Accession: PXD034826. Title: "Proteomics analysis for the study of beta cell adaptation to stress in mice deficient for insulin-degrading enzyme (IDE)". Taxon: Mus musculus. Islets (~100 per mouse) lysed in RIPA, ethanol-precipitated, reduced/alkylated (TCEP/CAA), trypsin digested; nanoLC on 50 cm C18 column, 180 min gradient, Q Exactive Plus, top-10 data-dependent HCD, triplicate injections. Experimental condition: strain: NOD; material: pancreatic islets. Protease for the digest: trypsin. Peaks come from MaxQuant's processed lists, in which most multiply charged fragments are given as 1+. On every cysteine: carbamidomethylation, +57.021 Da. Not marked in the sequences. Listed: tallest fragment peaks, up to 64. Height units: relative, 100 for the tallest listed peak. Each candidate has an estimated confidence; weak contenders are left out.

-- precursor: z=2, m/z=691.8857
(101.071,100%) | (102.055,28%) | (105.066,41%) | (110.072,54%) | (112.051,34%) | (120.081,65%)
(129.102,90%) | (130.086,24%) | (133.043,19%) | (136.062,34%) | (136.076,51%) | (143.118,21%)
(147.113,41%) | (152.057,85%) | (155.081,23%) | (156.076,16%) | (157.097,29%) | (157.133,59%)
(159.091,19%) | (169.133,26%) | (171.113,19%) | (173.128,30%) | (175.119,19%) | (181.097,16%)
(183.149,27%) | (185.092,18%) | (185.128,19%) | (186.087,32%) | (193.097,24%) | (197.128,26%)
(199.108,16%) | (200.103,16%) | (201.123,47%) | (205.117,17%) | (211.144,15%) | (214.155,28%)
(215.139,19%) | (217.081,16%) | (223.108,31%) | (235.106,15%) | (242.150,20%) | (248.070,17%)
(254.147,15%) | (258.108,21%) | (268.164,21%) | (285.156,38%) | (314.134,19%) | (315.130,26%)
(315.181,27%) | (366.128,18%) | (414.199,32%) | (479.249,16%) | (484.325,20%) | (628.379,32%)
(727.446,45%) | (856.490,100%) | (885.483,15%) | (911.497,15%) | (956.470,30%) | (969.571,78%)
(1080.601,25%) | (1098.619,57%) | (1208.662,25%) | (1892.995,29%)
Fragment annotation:
205.12 y_2 +VS
628.38 y_6
727.45 y_7 +V
856.49 y_8 +E
969.57 y_9 +I
1098.62 y_10 +E
157.10 b_2 +VG
285.16 b_3 +Q
414.20 b_4 +E
911.50 b_8
1080.60 y_10-H2O
1208.66 y_11-H2O
129.10 a_2
268.16 internal PGI
315.13 internal GQE
101.07 immonium Q
102.06 immonium E
Proposed peptides:
  VGQEIEVRPGIVS - confident
PTMs: none
Monoisotopic mass: 1381.7565 Da
Precursor error: +0.2 ppm
Intensity explained: 37%
Bonds covered: 8 of 12
Precursor neutral mass: 1381.757 Da
Residues the ladder does not order: V1-G2, P9-I11, V12-S13